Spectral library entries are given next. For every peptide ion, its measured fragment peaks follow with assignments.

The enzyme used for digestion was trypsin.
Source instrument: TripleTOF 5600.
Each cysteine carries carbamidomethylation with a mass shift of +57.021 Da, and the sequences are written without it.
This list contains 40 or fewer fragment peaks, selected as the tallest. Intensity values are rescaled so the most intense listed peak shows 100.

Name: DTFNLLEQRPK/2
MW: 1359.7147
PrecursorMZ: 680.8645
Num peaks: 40
120.082 65 Imm-F
144.067 11
189.087 15 a2
217.085 25 b2
244.165 26 y2
262.120 48 internal FN
268.140 11
285.168 13 internal QR
346.140 30 b3-H2O
364.149 12 b3
400.253 25
414.206 14 internal EQR
433.168 10
461.177 10
478.192 28 b4
510.312 10 y4-H2O
511.300 16 y4-NH3
527.294 10 internal LEQR
528.322 92 y4
529.261 12
573.329 11
574.260 11
591.278 36 b5
623.345 10 y10++
623.851 12 y10++ 13C
640.363 14
642.360 16
657.366 67 y5
672.366 10
672.852 15
754.428 19
770.451 90 y6
771.449 100
883.536 58 y7
980.561 14 y8-NH3
997.569 21
997.580 10 y8
998.576 41
1118.577 19
1145.663 19
Assignment confidence: secure, 99%

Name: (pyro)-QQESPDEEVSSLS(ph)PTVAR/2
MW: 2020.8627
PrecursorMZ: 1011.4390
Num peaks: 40
240.098 4 b2
246.157 37 y2
342.129 12 internal PDE
456.173 10 b4
471.172 20 internal PDEE
543.325 33 y5
558.207 5
570.241 12 internal PDEEV
612.345 11 y6-H3PO4
657.276 7 internal PDEEVS
668.254 5 b6
692.315 6 y6-H2O
710.320 100 y6
725.434 6 y7-H3PO4
734.875 5 y14-H3PO4++
783.862 15 y14++
797.296 21 b7
812.463 5 y8-H3PO4
823.407 11 y7
899.492 16 y9-H3PO4
908.334 5 b8-H2O
910.436 22 y8
926.336 19 b8
997.471 45 y9
998.562 7 y10-H3PO4
1025.406 35 b9
1096.541 17 y10
1112.441 15 b10
1181.461 5 b11-H2O
1207.572 4 y11-H2O
1225.579 9 y11
1294.542 35 b12-H2O
1312.554 12 b12
1381.578 5 b13-H3PO4
1566.707 8 y14
1653.753 7 y15
1758.714 6 b16-H2O
1776.729 6 b16
1923.902 20
2003.873 4
Assignment confidence: secure, 99%